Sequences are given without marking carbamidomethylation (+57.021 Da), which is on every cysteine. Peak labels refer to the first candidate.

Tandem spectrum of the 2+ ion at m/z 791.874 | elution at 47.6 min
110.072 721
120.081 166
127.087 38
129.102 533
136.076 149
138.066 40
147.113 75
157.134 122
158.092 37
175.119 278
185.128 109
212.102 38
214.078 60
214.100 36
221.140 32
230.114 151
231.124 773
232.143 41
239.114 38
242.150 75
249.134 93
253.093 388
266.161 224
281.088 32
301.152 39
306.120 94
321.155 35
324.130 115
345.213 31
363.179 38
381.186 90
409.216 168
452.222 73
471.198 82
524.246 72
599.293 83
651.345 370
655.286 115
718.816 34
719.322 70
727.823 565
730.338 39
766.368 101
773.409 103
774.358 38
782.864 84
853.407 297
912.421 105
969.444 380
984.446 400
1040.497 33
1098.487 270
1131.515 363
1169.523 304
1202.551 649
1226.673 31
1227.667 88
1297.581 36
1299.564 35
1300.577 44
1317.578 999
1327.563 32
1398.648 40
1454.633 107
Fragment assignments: 175.119 is y1 +R, 409.216 is y3 +AY, 651.345 is y5 +LE, 766.368 is y6 +D, 853.407 is y7 +S, 984.446 is y8 +M, 1131.515 is y9 +F, 1202.551 is y10 +A, 1317.578 is y11 +D, 1454.633 is y12 +H, 727.823 is y12²⁺, 266.161 is b2 +KH, 381.186 is b3 +D, 452.222 is b4 +A, 599.293 is b5 +F, 730.338 is b6 +M, 158.092 is y1-NH3, 321.155 is y2-NH3, 1299.564 is y11-H2O, 718.816 is y12-H2O²⁺, 249.134 is b2-NH3, 363.179 is b3-H2O, 782.864 is precursor-H2O²⁺, 253.093 is internal HD, 324.130 is internal HDA, 471.198 is internal HDAF, 110.072 is immonium H, 120.081 is immonium F, 136.076 is immonium Y, 1300.577 is y11-H2O+i
ID: KHDAFMSDLEAYR 99%
PTMs: none
Monoisotopic mass: 1581.7246 Da
Explained intensity: 63%
Bond coverage: 10 of 12
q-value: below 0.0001

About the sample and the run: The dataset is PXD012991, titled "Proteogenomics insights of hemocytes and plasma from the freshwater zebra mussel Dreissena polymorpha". Sample: Dreissena polymorpha. Digested with trypsin. Instrument for these spectra: Q Exactive.